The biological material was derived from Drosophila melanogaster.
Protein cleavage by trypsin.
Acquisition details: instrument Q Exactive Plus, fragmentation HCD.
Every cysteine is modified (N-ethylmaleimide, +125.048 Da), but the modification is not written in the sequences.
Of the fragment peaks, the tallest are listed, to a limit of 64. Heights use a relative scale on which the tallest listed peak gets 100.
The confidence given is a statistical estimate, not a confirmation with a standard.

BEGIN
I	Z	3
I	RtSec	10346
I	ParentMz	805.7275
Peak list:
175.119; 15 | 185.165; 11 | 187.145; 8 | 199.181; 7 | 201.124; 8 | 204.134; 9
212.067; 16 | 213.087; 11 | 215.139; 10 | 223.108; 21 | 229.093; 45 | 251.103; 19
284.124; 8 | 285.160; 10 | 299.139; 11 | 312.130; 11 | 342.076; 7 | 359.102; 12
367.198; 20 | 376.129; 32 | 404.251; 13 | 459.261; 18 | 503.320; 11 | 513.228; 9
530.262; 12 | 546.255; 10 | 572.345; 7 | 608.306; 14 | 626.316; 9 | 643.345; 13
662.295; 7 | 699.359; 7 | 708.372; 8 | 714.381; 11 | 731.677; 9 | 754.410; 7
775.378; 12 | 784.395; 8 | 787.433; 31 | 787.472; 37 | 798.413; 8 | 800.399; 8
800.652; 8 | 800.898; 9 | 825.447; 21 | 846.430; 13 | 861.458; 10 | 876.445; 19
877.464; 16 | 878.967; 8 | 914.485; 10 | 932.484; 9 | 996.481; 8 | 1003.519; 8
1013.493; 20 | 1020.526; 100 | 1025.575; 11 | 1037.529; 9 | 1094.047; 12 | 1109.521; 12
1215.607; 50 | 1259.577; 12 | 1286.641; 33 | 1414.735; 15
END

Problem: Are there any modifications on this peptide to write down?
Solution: Yes, the peptide bears oxidation on M3.

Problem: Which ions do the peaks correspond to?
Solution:
1020.526  y20++
1215.607  y11
229.093  b2
1286.641  y12
376.129  b3
367.198  y3
212.067  b2-NH3
1414.735  y13
608.306  y11++
643.345  y5
530.262  y4
1094.047  y21++
359.102  b3-NH3
312.130  b3-CH4SO
213.087  internal PD
714.381  y6
861.458  y7
914.485  y18++
626.316  y5-NH3
932.484  y8
204.134  y2
513.228  internal PDASAA
284.124  internal PDA
784.395  precursor-CH4SO+++
878.967  y17++
1003.519  y9
699.359  y13-NH3++

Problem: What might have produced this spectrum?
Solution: NNM[Oxidation]PDASAALKAPDAAFALYYGK
Reliability: 0.99
Competing matches: nothing close

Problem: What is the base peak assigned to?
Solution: Identity of m/z 1020.526: y20++ - the last 20 residues (PDASAALKAPDAAFALYYGK), charge 2+.

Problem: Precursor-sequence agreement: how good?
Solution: Calculated m/z: 805.7265; error: +1.3 ppm.

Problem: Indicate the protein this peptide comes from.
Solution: Conserved oligomeric Golgi complex subunit 3 (Cog3, Q961G1), residues 270 to 292.

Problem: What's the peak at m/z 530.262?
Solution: The ion at m/z 530.262 is y4, corresponding to the last 4 residues (YYGK), charge 1+.